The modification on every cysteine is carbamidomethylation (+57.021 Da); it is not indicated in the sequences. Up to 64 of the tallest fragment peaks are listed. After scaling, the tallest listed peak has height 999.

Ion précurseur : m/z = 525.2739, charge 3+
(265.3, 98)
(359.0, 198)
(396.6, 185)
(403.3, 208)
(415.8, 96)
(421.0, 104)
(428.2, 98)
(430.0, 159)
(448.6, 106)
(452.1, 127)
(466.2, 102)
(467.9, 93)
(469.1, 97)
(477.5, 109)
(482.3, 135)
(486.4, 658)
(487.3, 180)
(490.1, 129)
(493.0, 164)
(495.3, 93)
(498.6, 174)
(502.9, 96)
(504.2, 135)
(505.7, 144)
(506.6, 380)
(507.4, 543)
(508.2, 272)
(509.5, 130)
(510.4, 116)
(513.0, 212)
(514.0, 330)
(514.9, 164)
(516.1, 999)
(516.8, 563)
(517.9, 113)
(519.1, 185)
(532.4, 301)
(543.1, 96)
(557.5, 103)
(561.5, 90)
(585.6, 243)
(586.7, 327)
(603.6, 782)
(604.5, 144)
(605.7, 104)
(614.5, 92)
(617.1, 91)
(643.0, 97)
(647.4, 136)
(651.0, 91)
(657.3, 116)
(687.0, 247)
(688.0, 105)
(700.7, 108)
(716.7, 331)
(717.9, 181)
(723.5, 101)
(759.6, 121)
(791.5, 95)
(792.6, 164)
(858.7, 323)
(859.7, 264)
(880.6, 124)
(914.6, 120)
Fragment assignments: y(3) at 403.3, b(8)(2+) at 430.0, y(8)(2+) at 452.1, b(4) or b(9)(2+) at 486.4, y(4) at 532.4, b(11)(2+) at 586.7, y(5) at 603.6, y(5) isotope at 604.5, b(12)(2+) at 651.0, b(13)(2+) at 700.7, y(6) at 716.7, y(6) isotope at 717.9, y(13)(2+) at 723.5, b(7) at 759.6, b(8) at 858.7
Proposed peptide: KVEEGESVLAEEVR
Probability: 99%
PTMs: none
Precursor error: +0.2 ppm
Share of listed intensity explained: 31%
Stretches of unproven order: V2-E6

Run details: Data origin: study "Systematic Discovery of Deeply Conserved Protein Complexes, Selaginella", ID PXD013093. The sample analysed here came from Selaginella moellendorffii. Native extract in Tris/NaCl/NP40 buffer; SEC or triple-column ion exchange (PolyWax, PolyWax, PolyCAT) HPLC fractionation; SP3 or ultrafiltration buffer exchange, reduction/alkylation, trypsin digest, C18 desalting; 75 min data-dependent LC-MS/MS on Orbitrap Fusion/Lumos. Sample conditions: run type: fraction series; material: green tissue; extract: native protein extract, size exclusion chromatography; fraction: SEC fraction 33. Digestion was done with trypsin. Acquisition was done on Orbitrap Fusion Lumos. MS2 resolution: low (0.5 m/z tolerance).